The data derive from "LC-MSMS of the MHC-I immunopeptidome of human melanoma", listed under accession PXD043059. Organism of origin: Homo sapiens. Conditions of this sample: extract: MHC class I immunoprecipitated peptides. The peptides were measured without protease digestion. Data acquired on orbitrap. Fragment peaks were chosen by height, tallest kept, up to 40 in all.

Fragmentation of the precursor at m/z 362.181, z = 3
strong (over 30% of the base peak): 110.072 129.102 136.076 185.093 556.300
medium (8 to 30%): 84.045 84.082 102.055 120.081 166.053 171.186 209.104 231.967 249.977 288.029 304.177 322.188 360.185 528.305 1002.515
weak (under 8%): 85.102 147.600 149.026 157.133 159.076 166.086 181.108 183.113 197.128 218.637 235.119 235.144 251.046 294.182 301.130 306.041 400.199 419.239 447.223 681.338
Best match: HAIPHYVTM(+15.99) (almost certain)
Modifications: oxidation on M9
Elemental formula: C49H73N13O13S
Calculated monoisotopic mass: 1083.5172 Da
Share of listed intensity explained: 53%
Backbone bonds with an ion: 6 of 8
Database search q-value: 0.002
Protein's organism: Homo sapiens
Precursor neutral mass: 1083.521 Da
Ion assignments:
mz,ion
102.06,y1-CH4SO
110.07,immonium H
136.08,immonium Y
166.05,y1
181.11,a2
209.10,b2
235.12,internal-PH
301.13,internal-HY
304.18,b3-H2O
322.19,b3
360.19,b6²⁺
400.20,internal-HYV
419.24,b4
528.31,a5
556.30,b5